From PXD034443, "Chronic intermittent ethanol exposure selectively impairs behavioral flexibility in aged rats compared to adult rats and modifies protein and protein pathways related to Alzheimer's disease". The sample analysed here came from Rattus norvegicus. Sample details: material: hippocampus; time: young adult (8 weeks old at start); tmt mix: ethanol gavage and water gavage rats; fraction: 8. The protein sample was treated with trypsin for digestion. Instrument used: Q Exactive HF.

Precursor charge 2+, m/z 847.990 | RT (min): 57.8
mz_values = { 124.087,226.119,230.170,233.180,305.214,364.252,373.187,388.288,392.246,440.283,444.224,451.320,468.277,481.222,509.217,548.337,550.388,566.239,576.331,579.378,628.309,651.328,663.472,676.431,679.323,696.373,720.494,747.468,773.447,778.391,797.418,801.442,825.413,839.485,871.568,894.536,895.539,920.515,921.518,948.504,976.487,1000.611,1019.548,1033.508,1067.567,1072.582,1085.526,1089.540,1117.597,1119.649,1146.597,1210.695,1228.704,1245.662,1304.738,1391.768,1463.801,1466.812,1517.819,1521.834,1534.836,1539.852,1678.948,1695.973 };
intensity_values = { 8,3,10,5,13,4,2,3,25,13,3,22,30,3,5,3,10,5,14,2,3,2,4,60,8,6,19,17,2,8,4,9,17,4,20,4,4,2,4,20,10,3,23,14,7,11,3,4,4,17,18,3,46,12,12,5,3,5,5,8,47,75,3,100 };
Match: [TMTpro]-SPSPQFAPQK[TMTpro] (confident)
Modifications: a TMTpro tag on the N-terminus and a TMTpro tag on K10; Formula: C65[13C]14H125N15[15N]4O21; Intensity explained: 29%
Peak labels:
- 305.214: cleaved tag
- 364.252: a1
- 373.187: internal-PQF
- 392.246: b1
- 444.224: internal-PQFA
- 451.320: y1
- 548.337: a3
- 576.331: b3
- 579.378: y2
- 628.309: internal-PSPQFA
- 676.431: y3
- 747.468: y4
- 773.447: a5
- 801.442: b5
- 894.536: y5
- 920.515: a6
- 948.504: b6
- 1019.548: b7
- 1119.649: y7